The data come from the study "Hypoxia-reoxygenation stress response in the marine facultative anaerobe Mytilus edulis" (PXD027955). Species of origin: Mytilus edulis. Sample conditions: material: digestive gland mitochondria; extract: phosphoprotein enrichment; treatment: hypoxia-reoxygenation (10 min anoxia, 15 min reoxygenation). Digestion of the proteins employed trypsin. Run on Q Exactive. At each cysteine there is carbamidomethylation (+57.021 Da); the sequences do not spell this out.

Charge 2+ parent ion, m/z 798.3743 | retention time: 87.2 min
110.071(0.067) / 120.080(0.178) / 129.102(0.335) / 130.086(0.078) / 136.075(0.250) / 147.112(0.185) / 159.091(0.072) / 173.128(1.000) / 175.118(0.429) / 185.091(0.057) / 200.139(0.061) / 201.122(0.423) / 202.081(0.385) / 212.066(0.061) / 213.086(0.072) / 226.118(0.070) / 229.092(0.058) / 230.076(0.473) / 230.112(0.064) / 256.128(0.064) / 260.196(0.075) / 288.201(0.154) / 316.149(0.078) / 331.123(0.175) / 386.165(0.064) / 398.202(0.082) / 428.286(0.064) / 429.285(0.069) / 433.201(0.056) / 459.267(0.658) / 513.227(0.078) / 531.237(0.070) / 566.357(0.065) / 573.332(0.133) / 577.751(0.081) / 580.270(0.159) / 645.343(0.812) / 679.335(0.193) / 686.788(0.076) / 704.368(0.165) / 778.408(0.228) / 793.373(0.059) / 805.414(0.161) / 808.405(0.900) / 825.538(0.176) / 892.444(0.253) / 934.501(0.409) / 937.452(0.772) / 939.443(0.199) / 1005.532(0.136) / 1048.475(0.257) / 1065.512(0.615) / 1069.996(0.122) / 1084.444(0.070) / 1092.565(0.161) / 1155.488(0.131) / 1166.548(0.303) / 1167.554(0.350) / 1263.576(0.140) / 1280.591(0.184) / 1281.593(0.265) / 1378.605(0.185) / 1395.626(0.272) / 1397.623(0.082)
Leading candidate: SLDNTQEYWGNIR
Posterior probability: 0.99
Other candidates: nothing close
Mods: none | Intensity explained: 66% | Backbone bonds with an ion: 10 of 12 | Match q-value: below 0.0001 | Source protein: SRCR domain-containing protein (MEDL_37353, A0A8S3SWP0) | Taxon: Mytilus edulis
Interpreted peaks:
110.071(0.067) ? / 120.080(0.178) ? / 129.102(0.335) ? / 130.086(0.078) ? / 136.075(0.250) imm(Y) / 147.112(0.185) ? / 159.091(0.072) imm(W) / 173.128(1.000) a(2) / 175.118(0.429) y(1) / 185.091(0.057) ? / 200.139(0.061) ? / 201.122(0.423) b(2) / 202.081(0.385) DN-CO internal / 212.066(0.061) ? / 213.086(0.072) ? / 226.118(0.070) ? / 229.092(0.058) ? / 230.076(0.473) DN internal / 230.112(0.064) TQ internal / 256.128(0.064) ? / 260.196(0.075) ? / 288.201(0.154) y(2) / 316.149(0.078) b(3) / 331.123(0.175) DNT internal / 386.165(0.064) ? / 398.202(0.082) ? / 428.286(0.064) ? / 429.285(0.069) ? / 433.201(0.056) ? / 459.267(0.658) y(4) / 513.227(0.078) b(5)-H2O / 531.237(0.070) b(5) / 566.357(0.065) ? / 573.332(0.133) ? / 577.751(0.081) ? / 580.270(0.159) ? / 645.343(0.812) y(5) / 679.335(0.193) ? / 686.788(0.076) ? / 704.368(0.165) ? / 778.408(0.228) ? / 793.373(0.059) ? / 805.414(0.161) ? / 808.405(0.900) y(6) / 825.538(0.176) ? / 892.444(0.253) ? / 934.501(0.409) ? / 937.452(0.772) y(7) / 939.443(0.199) ? / 1005.532(0.136) ? / 1048.475(0.257) y(8)-NH3 / 1065.512(0.615) y(8) / 1069.996(0.122) ? / 1084.444(0.070) ? / 1092.565(0.161) ? / 1155.488(0.131) ? / 1166.548(0.303) y(9) / 1167.554(0.350) y(9) 13C / 1263.576(0.140) y(10)-NH3 / 1280.591(0.184) y(10) / 1281.593(0.265) y(10) 13C / 1378.605(0.185) y(11)-NH3 / 1395.626(0.272) y(11) / 1397.623(0.082) ?